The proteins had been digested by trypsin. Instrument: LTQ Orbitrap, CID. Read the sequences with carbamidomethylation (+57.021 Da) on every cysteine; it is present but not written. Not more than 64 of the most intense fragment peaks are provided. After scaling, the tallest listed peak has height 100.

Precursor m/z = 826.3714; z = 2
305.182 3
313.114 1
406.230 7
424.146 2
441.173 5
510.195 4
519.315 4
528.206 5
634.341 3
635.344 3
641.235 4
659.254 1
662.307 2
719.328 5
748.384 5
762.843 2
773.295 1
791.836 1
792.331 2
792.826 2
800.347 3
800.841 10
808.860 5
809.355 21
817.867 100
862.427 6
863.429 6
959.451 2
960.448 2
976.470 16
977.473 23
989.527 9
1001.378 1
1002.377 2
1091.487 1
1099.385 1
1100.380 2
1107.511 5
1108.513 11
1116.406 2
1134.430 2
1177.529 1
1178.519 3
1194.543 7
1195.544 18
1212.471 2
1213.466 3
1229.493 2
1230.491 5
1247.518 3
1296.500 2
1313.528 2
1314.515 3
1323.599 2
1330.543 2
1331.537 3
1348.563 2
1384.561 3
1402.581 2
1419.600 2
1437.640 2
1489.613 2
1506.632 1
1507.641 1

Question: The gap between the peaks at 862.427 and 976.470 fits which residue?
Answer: The gap comes to 114.043. The residue that fits is asparagine (N), residue mass 114.043.

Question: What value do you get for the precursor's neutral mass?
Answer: 1650.728 Da; that is (m/z − 1.00728) times 2.

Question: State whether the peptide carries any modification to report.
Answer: No, nothing to report.

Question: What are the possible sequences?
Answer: QSNQSMNNNDLTASK
Reliability: secure, 99%

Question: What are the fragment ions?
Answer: 305.182 y(3), 313.114 b(3)-NH3, 406.230 y(4), 441.173 b(4)-NH3, 519.315 y(5), 528.206 b(5)-NH3, 634.341 y(6), 748.384 y(7), 773.295 b(7)-NH3, 862.427 y(8), 959.451 y(9)-NH3, 960.448 y(9)-NH3 isotope, 976.470 y(9), 1001.378 b(9)-NH3, 1107.511 y(10), 1116.406 b(10)-NH3, 1194.543 y(11), 1229.493 b(11)-NH3, 1330.543 b(12)-NH3

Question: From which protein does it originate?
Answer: Acetyl-CoA carboxylase biotin carboxyl carrier protein subunit (GAY51_06690, A0A6A9GVD2), residues 46 to 60; it is shared, with other genes numbering 4.